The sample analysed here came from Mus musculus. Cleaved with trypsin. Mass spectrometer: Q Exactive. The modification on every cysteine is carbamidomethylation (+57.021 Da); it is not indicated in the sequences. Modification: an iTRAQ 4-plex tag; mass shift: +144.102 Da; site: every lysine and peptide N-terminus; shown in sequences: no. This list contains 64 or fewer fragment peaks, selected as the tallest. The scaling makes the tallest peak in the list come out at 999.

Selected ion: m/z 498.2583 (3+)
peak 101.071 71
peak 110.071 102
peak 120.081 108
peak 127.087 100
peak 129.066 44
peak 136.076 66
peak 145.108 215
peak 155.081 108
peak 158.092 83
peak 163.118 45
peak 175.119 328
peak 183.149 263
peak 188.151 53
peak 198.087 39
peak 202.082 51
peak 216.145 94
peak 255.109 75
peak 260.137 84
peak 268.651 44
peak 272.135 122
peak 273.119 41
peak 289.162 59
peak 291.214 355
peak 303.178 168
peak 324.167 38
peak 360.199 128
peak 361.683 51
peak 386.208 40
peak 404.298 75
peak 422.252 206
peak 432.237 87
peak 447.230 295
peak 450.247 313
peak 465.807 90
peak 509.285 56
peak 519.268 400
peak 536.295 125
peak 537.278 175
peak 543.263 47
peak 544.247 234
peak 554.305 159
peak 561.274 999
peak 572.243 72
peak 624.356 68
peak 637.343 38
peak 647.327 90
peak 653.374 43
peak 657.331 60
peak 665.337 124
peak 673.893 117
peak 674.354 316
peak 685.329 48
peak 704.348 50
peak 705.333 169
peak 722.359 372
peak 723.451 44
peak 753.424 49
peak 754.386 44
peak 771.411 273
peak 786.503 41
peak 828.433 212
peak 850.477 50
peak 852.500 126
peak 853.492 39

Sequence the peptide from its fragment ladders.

Precursor m/z 498.2583 at 3+ works out to 1491.753 Da neutral mass.

y ladder, starting at 19.018 for water plus a proton, read from the C-terminus:
y1 175.119: +156.101 = R
y2 289.162: +114.043 = N
y3 360.199: +71.037 = A
y4 447.230: +87.031 = S
y5 561.274: +114.044 = N
y6 674.354: +113.080 = L/I
y7 771.411: +97.057 = P
y8 828.433: +57.022 = G
What remains between the final y ion and the whole peptide (MH+)? 664.33 = residues left unassigned

Take a proton (1.007) as the start and read the b series from the N-terminus:
b1 216.145: +215.138 = A with the terminal +144.10
b2 303.178: +87.033 = S
b3 450.247: +147.069 = F
b4 537.278: +87.031 = S
b5 665.337: +128.059 = Q
b6 722.359: +57.022 = G

Calculated mass 1491.755 Da; matched peptide ASFSQGPINSANR. The mass differences alone cannot distinguish L from I.

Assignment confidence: 99%
Fragment ions:
561.274	y5
519.268	b4-H2O
722.359	b6
175.119	y1
674.354	y6
450.247	b3
447.230	y4
771.411	y7
544.247	y5-NH3
145.108	whole tag
828.433	y8
422.252	a3
537.278	b4
705.333	b6-NH3
303.178	b2
360.199	y3
665.337	b5
272.135	y2-NH3
120.081	imm. F
155.081	int. GP
127.087	int. GP-CO
216.145	b1
647.327	b5-H2O
432.237	b3-H2O
158.092	y1-NH3
255.109	int. SQG-H2O
101.071	imm. Q
657.331	y6-NH3
289.162	y2
509.285	a4
188.151	a1
202.082	int. NS
704.348	b6-H2O
543.263	y5-H2O
754.386	y7-NH3
273.119	int. SQG
386.208	y7(2+)
637.343	a5